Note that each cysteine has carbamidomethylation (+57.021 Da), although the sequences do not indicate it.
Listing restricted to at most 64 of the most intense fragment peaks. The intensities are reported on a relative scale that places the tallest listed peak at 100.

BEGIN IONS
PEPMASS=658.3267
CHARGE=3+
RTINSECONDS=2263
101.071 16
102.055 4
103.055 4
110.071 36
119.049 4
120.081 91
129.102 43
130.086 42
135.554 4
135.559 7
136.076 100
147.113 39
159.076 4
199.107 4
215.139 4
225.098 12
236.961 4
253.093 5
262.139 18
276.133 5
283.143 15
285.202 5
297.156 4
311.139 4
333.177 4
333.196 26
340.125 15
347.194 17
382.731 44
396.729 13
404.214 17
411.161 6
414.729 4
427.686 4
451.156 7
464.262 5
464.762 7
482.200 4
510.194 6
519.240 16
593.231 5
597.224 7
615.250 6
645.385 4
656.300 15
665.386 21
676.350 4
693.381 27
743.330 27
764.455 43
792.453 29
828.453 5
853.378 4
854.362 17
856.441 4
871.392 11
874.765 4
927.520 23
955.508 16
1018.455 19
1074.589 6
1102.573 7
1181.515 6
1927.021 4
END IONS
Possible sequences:
* KRGFGFVYFQSHDAADK	firm, 99%
Theoretical neutral mass: 1971.9591 Da; Mass error: -0.4 ppm; Neutral mass: 1971.958 Da
Peak assignments: 101.071 [imm(Q)] | 110.071 [imm(H)] | 120.081 [imm(F)] | 129.102 [y(1)-18] | 130.086 [y(1)-17] | 136.076 [imm(Y)] | 147.113 [y(1)] | 225.098 [SH internal] | 253.093 [HD internal] | 262.139 [y(2)] | 276.133 [FQ internal] | 283.143 [YF-28 internal] | 285.202 [b(2)] | 311.139 [YF internal] | 333.177 [y(3)] | 340.125 [SHD internal] | 347.194 [b(6)^2+] | 396.729 [b(7)^2+] | 404.214 [y(4)] | 411.161 [SHDA internal] | 427.686 [y(8)-17^2+] | 519.240 [y(5)] | 656.300 [y(6)] | 665.386 [a(6)] | 676.350 [b(6)-17] | 693.381 [b(6)] | 743.330 [y(7)] | 764.455 [a(7)] | 792.453 [b(7)] | 853.378 [y(8)-18] | 854.362 [y(8)-17] | 871.392 [y(8)] | 927.520 [a(8)] | 955.508 [b(8)] | 1018.455 [y(9)] | 1074.589 [a(9)] | 1102.573 [b(9)] | 1181.515 [y(10)]

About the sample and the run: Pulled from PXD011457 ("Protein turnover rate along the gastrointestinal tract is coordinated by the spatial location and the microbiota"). The origin of the sample is Mus musculus. Proteins were cut into peptides with trypsin. The experiment used HCD for fragmentation.